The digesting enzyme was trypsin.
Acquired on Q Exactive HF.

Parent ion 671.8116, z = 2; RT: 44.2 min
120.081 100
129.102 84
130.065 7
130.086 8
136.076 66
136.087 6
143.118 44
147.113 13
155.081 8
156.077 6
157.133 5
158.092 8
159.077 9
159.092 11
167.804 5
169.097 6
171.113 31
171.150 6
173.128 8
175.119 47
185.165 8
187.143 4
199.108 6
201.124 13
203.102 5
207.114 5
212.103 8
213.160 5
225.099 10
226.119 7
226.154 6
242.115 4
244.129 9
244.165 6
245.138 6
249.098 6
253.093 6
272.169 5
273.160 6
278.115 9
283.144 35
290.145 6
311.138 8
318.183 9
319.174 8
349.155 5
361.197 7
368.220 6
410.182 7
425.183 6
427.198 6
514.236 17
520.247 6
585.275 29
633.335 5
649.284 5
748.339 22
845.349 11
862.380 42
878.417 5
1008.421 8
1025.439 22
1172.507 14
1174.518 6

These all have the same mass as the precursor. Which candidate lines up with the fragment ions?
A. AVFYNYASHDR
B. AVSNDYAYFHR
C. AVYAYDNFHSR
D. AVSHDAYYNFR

It is A, AVFYNYASHDR. The b and y ion matches total 11 for A, 3 for B, 3 for C and 3 for D.

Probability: 99%
What each peak is: 175.119 is y1, 290.145 is y2, 427.198 is y3, 514.236 is y4, 585.275 is y5, 748.339 is y6, 862.380 is y7, 1025.439 is y8, 1172.507 is y9, 171.113 is b2, 318.183 is b3, 158.092 is y1-NH3, 410.182 is y3-NH3, 845.349 is y7-NH3, 1008.421 is y8-NH3, 143.118 is a2, 159.077 is internal AS, 225.099 is internal SH, 253.093 is internal HD, 278.115 is internal YN, 283.144 is internal FY-CO, 311.138 is internal FY, 425.183 is internal FYN, 120.081 is imm(F), 136.076 is imm(Y)